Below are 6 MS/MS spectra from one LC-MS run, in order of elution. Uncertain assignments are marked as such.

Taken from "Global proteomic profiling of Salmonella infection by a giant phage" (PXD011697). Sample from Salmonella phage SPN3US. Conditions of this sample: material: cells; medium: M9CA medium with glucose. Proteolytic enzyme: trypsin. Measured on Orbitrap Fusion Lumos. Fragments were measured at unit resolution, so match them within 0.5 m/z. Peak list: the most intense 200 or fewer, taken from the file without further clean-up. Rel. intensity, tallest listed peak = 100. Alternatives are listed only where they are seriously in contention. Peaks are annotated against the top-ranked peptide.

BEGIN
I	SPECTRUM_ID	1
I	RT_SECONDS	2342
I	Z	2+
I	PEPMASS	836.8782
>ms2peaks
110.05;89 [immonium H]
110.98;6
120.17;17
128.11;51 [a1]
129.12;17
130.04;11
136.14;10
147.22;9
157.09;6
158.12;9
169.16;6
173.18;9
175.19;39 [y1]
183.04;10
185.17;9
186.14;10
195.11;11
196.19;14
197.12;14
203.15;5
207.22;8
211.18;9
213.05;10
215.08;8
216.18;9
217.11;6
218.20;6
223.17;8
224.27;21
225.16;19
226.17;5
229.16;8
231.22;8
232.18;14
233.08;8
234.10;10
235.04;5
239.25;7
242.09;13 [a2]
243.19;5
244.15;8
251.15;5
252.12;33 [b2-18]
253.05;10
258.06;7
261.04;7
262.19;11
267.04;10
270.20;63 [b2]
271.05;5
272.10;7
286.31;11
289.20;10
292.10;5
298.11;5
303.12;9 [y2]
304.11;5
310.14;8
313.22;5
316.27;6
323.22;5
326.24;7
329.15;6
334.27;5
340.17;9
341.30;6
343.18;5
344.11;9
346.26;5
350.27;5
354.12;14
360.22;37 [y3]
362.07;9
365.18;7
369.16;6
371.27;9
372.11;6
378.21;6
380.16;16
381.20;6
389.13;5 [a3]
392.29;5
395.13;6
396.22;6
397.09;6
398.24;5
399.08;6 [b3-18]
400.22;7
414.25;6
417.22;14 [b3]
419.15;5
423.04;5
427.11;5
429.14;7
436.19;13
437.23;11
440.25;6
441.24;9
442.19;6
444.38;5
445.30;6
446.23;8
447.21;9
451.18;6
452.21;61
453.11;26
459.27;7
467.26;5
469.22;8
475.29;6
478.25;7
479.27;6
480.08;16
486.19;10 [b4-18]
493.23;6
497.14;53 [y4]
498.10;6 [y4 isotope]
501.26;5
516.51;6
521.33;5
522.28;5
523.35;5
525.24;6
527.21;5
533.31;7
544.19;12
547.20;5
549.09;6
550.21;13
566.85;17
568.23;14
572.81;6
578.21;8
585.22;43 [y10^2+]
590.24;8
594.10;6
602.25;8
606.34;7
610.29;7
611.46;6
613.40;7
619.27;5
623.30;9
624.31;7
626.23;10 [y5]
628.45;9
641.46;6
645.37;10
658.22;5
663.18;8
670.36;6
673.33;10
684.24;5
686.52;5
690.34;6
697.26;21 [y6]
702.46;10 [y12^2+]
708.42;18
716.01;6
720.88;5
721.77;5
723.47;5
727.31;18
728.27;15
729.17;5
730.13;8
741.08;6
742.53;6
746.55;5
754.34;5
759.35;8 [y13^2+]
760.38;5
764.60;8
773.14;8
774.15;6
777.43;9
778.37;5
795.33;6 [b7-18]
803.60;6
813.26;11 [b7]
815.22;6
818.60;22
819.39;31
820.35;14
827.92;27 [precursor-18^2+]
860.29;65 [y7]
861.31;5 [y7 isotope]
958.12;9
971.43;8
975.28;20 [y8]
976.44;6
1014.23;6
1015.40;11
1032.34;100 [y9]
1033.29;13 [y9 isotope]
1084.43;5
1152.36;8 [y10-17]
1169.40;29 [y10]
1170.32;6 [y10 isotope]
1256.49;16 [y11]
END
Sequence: [+42.0106]-LNFSHGDYAEHGQR
Probability: 0.85
Modified residues: acetylation on the N-terminus
Precursor mass error: +1.7 ppm
Matched intensity: 36%
Backbone bonds with an ion: 13 of 13
Precursor neutral mass: 1671.742 Da
Stretches of unproven order: none

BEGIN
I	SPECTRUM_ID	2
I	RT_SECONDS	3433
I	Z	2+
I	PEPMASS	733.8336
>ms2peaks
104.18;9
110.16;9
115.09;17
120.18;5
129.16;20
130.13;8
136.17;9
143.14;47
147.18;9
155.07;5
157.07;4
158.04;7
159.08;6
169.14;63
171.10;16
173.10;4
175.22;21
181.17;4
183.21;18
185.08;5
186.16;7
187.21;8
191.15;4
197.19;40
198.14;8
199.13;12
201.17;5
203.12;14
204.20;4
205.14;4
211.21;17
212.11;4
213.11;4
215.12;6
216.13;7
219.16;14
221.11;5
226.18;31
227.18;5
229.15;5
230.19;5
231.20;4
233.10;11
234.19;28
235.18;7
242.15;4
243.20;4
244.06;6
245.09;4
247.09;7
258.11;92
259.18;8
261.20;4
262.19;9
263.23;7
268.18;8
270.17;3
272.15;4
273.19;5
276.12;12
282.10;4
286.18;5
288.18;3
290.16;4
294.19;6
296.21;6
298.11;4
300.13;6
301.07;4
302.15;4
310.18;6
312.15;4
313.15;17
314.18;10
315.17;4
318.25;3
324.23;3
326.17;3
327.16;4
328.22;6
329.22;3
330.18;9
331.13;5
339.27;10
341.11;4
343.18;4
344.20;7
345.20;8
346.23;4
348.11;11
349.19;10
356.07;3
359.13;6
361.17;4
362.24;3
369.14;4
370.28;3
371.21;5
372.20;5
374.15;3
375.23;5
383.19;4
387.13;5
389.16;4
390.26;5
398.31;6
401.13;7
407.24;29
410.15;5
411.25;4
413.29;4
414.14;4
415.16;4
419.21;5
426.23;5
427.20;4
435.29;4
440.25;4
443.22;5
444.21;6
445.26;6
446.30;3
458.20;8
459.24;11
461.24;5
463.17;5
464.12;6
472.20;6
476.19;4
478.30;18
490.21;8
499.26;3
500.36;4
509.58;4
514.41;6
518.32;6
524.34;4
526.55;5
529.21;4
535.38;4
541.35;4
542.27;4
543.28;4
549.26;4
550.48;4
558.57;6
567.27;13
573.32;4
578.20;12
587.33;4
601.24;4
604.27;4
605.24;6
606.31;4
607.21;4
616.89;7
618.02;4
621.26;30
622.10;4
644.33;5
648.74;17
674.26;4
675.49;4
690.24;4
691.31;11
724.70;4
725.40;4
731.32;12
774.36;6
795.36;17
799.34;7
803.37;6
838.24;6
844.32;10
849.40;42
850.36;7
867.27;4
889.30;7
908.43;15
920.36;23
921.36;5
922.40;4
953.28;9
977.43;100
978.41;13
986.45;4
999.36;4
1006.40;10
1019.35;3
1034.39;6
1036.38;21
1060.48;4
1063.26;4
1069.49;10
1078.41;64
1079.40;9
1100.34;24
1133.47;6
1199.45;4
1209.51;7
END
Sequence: unknown
Precursor neutral mass: 1465.653 Da

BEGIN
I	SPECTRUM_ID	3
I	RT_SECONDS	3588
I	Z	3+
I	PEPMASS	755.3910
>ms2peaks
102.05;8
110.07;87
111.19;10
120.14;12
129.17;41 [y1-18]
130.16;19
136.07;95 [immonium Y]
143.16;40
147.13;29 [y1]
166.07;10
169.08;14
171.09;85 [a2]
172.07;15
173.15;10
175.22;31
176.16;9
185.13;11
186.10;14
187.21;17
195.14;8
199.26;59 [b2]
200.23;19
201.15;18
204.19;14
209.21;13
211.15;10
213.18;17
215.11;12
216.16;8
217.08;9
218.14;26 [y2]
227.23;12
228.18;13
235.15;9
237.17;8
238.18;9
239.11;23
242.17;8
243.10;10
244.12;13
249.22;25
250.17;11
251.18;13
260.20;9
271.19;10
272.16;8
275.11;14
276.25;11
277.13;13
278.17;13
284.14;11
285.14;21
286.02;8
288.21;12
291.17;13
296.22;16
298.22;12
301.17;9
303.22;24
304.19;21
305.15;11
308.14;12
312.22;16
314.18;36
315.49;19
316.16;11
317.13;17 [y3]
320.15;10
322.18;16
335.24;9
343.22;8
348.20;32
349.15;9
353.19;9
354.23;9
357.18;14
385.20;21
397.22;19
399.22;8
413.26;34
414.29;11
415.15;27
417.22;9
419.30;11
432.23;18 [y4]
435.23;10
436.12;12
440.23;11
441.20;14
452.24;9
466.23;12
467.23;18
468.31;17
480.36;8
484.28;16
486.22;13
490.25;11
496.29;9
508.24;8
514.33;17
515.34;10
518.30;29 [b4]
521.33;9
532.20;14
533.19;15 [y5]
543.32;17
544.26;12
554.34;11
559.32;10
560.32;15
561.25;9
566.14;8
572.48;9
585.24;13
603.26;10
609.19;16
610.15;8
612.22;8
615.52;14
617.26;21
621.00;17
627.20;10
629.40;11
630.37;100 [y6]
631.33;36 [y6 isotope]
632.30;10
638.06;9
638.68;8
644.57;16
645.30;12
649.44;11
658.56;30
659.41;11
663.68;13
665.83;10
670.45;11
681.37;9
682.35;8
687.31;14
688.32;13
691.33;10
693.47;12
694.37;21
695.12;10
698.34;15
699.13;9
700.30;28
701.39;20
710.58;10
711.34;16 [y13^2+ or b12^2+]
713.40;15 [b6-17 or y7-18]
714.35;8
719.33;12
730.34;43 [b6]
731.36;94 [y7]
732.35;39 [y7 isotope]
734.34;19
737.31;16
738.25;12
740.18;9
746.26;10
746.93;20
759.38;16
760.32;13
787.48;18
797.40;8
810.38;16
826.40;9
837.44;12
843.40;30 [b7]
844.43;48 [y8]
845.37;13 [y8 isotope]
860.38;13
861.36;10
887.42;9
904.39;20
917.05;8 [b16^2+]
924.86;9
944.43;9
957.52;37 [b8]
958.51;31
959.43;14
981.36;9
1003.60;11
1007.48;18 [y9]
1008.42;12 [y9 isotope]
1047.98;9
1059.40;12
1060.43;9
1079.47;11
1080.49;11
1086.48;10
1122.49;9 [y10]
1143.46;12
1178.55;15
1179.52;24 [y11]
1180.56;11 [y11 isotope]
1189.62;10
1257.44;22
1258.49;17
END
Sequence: VVYRPDINQGN[+0.9840]YLTPTDVAK
Probability: 0.75
Other candidates: VVYRPDINQ[+0.9840]GNYLTPTDVAK (0.10); VVYRPDIN[+0.9840]QGNYLTPTDVAK (0.10)
Localization is not certain.
Precursor neutral mass: 2263.151 Da

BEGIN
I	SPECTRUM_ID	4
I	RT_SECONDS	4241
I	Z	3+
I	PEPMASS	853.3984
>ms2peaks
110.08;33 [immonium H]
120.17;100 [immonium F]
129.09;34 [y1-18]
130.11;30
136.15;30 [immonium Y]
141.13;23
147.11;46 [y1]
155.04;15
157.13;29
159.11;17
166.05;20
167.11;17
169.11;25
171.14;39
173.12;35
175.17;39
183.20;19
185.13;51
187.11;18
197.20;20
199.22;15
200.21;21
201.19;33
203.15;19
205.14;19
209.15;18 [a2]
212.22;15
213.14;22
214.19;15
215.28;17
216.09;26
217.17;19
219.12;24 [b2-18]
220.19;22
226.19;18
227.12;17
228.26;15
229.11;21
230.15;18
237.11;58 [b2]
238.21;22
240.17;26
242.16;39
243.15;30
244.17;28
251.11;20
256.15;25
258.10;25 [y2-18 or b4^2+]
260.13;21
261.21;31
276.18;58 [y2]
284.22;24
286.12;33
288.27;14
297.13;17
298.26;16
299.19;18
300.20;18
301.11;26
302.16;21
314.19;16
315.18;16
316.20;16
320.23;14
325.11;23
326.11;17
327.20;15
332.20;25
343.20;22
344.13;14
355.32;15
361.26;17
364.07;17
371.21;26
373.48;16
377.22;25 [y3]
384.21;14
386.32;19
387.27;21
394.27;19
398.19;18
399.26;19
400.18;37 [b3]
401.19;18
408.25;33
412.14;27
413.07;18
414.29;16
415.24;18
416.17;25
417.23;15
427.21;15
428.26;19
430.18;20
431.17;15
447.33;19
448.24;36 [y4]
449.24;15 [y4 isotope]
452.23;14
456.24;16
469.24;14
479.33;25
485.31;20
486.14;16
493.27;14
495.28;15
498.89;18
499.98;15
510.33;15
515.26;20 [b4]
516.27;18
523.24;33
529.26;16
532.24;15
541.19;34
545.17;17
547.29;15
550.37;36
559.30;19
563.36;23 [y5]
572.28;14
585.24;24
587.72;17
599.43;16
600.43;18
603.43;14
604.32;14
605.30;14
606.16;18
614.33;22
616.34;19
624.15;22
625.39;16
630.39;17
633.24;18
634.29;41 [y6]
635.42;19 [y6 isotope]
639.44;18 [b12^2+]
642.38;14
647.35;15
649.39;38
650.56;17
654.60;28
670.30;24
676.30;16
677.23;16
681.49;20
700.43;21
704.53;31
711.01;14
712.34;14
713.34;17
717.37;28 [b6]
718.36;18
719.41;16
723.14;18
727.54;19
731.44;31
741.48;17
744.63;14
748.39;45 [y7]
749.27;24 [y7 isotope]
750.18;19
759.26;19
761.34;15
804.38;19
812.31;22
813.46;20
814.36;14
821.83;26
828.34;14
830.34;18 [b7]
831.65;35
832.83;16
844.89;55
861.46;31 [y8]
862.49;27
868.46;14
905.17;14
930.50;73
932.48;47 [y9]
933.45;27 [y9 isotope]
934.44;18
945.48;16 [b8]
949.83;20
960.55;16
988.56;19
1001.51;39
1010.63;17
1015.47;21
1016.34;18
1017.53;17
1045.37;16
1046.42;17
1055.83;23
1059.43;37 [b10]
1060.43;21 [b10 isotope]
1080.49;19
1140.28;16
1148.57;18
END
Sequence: VHYDTTLN[+0.9840]GGFATTM[+15.9949]ALNADATEK
Probability: 0.80
Other candidates: VHYDTTLNGGFATTM[+15.9949]ALN[+0.9840]ADATEK (0.10)
Localization is not certain.
Precursor neutral mass: 2557.173 Da

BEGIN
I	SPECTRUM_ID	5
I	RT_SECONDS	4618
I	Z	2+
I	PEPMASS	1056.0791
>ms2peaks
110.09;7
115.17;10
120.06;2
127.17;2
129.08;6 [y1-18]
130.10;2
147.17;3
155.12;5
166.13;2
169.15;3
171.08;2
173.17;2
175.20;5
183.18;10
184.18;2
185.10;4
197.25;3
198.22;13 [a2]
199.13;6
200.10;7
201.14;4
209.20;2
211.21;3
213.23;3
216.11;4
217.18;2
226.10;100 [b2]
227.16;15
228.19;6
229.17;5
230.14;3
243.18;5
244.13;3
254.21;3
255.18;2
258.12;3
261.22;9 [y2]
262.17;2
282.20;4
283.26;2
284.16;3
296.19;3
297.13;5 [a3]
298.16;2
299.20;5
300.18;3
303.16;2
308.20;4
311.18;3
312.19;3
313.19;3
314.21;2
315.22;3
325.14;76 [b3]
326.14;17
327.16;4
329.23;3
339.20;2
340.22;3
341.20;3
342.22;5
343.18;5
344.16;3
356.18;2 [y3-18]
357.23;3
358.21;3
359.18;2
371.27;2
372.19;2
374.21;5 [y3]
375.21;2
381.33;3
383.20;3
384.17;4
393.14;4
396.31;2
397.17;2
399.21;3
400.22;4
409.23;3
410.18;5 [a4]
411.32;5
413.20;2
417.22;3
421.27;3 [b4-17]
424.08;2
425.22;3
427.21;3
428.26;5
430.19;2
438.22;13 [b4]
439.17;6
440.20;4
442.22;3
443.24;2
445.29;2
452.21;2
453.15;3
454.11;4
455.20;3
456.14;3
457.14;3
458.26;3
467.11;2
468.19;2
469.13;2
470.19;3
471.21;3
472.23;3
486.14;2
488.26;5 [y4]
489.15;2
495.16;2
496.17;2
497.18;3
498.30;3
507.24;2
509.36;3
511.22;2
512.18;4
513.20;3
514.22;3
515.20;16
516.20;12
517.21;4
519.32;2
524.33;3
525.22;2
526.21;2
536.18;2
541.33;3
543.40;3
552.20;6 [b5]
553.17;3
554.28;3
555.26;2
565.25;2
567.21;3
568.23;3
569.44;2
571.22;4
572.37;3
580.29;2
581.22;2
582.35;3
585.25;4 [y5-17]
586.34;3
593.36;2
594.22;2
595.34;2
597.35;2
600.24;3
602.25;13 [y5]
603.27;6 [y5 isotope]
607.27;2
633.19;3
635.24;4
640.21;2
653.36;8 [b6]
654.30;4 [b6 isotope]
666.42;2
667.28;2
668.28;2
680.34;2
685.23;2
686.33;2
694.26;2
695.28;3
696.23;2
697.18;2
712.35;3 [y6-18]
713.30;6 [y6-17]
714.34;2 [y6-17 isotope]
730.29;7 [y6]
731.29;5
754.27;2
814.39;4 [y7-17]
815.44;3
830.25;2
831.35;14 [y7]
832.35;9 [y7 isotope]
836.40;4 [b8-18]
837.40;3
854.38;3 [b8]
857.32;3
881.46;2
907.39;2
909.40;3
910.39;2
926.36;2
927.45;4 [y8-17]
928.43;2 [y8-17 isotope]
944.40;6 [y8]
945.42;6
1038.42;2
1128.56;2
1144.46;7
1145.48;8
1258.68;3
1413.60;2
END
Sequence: [+26.0157]-AQVINTNSLSLLTQNNLNK
Probability: 0.90
Modified residues: an acetaldehyde adduct on the N-terminus
Precursor mass error: +2.6 ppm
Matched intensity: 38%
Backbone bonds with an ion: 13 of 18
Precursor neutral mass: 2110.144 Da
Stretches of unproven order: A1-Q2, N7-S8, L9-L11, N18-K19

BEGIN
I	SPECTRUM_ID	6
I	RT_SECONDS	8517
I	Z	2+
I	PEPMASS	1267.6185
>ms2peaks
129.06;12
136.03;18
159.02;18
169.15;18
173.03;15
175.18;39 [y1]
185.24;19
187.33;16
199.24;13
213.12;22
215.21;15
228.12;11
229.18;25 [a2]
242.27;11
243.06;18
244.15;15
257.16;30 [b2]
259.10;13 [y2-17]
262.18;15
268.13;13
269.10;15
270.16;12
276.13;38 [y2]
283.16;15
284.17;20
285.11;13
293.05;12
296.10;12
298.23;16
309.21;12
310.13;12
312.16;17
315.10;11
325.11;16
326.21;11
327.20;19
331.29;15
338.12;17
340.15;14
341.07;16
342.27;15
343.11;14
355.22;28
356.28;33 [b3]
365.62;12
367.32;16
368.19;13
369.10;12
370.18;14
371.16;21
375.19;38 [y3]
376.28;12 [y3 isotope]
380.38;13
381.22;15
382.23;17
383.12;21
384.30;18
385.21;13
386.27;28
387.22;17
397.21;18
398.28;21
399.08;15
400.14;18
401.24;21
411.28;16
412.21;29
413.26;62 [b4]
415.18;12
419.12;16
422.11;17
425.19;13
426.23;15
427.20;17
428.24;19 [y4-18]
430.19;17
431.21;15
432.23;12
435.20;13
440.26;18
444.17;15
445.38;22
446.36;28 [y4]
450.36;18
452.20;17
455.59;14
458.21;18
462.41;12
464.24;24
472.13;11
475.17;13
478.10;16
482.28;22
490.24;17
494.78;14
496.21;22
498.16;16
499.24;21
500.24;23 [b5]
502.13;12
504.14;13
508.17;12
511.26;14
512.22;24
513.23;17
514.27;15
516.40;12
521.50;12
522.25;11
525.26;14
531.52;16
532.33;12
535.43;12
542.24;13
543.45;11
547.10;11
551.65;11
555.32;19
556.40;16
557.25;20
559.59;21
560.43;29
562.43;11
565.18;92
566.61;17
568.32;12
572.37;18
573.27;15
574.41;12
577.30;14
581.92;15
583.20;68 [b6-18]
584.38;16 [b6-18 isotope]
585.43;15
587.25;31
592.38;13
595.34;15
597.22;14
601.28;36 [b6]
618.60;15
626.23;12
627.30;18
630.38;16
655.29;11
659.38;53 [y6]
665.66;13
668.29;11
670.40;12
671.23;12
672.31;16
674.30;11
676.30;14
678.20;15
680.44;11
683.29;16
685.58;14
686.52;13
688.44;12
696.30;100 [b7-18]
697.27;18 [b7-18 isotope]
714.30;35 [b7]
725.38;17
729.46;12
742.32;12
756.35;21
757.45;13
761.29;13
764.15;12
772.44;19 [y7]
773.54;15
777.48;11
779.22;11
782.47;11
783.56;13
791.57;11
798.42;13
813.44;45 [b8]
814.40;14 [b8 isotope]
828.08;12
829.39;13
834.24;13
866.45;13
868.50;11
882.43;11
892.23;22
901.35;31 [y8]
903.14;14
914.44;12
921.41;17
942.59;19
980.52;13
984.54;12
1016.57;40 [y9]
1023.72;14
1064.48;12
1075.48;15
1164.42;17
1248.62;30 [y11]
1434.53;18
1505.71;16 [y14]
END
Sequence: [+42.0106]-VDVGSTLVESAGETMDEIVNAVTR
Probability: 0.90
Modified residues: acetylation on the N-terminus
Precursor mass error: +0.3 ppm
Matched intensity: 24%
Backbone bonds with an ion: 17 of 23
Precursor neutral mass: 2533.222 Da
Stretches of unproven order: V1-D2, E9-S10, A11-E13, T14-M15, V19-N20